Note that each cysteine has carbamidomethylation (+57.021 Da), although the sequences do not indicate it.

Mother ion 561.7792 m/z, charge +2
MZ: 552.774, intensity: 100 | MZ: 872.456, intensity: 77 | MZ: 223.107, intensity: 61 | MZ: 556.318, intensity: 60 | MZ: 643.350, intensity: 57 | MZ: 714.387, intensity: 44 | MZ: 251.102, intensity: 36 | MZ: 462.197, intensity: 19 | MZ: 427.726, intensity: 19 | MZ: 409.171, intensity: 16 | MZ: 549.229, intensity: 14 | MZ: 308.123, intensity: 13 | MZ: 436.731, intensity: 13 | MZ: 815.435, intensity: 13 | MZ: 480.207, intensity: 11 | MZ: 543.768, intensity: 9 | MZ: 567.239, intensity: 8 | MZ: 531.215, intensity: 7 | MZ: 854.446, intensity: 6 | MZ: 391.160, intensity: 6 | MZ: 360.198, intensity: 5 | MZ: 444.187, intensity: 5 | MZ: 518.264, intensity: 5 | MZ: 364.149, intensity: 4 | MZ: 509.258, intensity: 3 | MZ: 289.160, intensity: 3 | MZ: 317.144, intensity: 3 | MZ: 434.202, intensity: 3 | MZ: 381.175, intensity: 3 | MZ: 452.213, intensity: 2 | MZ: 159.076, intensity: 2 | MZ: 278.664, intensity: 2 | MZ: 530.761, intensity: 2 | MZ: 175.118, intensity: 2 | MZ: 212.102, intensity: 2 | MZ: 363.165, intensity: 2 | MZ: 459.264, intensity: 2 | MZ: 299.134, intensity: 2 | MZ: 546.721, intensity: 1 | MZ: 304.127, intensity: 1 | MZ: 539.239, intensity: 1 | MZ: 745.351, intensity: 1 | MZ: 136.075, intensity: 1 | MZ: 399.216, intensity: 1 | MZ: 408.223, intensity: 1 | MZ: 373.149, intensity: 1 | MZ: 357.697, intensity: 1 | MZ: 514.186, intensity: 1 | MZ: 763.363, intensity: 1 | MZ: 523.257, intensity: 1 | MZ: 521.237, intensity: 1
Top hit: SYGTASPVANR (confidence 99%)
Chemical formula: C47H75N15O17
Precursor error: -2.4 ppm
Bonds covered: 10 of 10
Assigned peaks:
  552.774 precursor-H2O(2+)
  872.456 y(9)
  223.107 a(2)
  556.318 y(5)
  643.350 y(6)
  714.387 y(7)
  251.102 b(2)
  462.197 b(5)-H2O
  427.726 y(9)-H2O(2+)
  409.171 b(4)
  549.229 b(6)-H2O
  308.123 b(3)
  436.731 y(9)(2+)
  815.435 y(8)
  480.207 b(5)
  567.239 b(6)
  854.446 y(9)-H2O
  391.160 b(4)-H2O
  360.198 y(3)
  518.264 y(10)(2+)
  509.258 y(10)-H2O(2+)
  289.160 y(2)
  317.144 internal GTAS
  381.175 a(4)
  452.213 a(5)
  159.076 internal GT
  278.664 y(5)(2+)
  175.118 y(1)
  459.264 y(4)
  745.351 b(8)-H2O
  136.075 immonium Y
  399.216 y(8)-H2O(2+)
  408.223 y(8)(2+)
  357.697 y(7)(2+)
  763.363 b(8)

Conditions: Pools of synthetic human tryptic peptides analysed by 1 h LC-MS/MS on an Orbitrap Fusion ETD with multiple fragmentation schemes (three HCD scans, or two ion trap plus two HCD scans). Recorded for this sample: run type: standard. The fragmentation method was HCD. Sample: chemically synthesised peptides.